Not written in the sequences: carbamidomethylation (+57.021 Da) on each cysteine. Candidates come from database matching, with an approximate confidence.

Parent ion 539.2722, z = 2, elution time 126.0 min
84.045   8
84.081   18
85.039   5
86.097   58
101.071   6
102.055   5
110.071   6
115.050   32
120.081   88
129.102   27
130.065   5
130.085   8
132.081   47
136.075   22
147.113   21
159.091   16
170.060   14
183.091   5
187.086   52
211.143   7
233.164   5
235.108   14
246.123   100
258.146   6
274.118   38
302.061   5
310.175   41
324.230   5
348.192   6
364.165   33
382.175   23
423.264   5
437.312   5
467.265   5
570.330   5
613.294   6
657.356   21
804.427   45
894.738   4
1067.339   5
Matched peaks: y1 at 147.11, y2 at 310.18, y3 at 423.26, y4 at 570.33, y5 at 657.36, y6 at 804.43, b2 at 274.12, y1-H2O at 129.10, y1-NH3 at 130.09, a2 at 246.12, FS internal at 235.11, SFL internal at 348.19, FSF-H2O internal at 364.17, FSF internal at 382.18, immonium K-NH3 at 84.08, immonium L/I at 86.10, immonium F at 120.08, immonium Y at 136.08, immonium W at 159.09
Best match: SWFSFLYK
Estimated confidence: 0.99
Formula: C56H72N10O12; Calculated monoisotopic mass: 1076.5331 Da; Mass error: -3.0 ppm; Bonds covered: 6 of 7; Protein's organism: Mytilus edulis; Precursor neutral mass: 1076.530 Da; Order not shown by the fragments: S1-W2

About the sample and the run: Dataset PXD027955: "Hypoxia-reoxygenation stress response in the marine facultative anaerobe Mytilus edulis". organism=Mytilus edulis. Recorded for this sample: material: digestive gland mitochondria; extract: phosphoprotein enrichment; treatment: normoxic control. Protein digestion was performed with trypsin. These spectra were measured on Q Exactive.